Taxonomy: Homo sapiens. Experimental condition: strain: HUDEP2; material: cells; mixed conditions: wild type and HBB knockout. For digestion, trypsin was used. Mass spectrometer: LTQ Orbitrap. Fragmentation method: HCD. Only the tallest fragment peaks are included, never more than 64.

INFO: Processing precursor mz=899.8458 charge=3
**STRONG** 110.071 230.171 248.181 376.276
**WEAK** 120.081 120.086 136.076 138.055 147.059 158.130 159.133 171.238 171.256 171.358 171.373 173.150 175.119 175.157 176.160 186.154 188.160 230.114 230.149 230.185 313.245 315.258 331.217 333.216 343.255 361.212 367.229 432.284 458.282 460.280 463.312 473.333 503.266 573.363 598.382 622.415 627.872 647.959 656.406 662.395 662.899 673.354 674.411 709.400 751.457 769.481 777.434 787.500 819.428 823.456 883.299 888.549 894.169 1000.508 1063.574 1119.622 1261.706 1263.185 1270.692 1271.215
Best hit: (tmt)-MVLTLTQQNDESK(tmt)EFVK(tmt) (confidence 99%)
Formula: C111[13C]12H204N25[15N]3O36S
Precursor mass error: +4.8 ppm
Ion assignments: [(376.276, "y1"), (622.415, "y3"), (751.457, "y4"), (598.382, "y6^2+"), (662.899, "y7^2+"), (777.434, "y9^2+"), (1119.622, "y15^2+"), (361.212, "b1"), (460.280, "b2"), (573.363, "b3"), (674.411, "b4"), (787.500, "b5"), (888.549, "b6"), (367.229, "y4-18^2+"), (656.406, "b4-18"), (769.481, "b5-18"), (333.216, "a1"), (432.284, "a2"), (894.169, "prec-17^3+"), (120.081, "Imm-F"), (230.171, "cleaved tag")]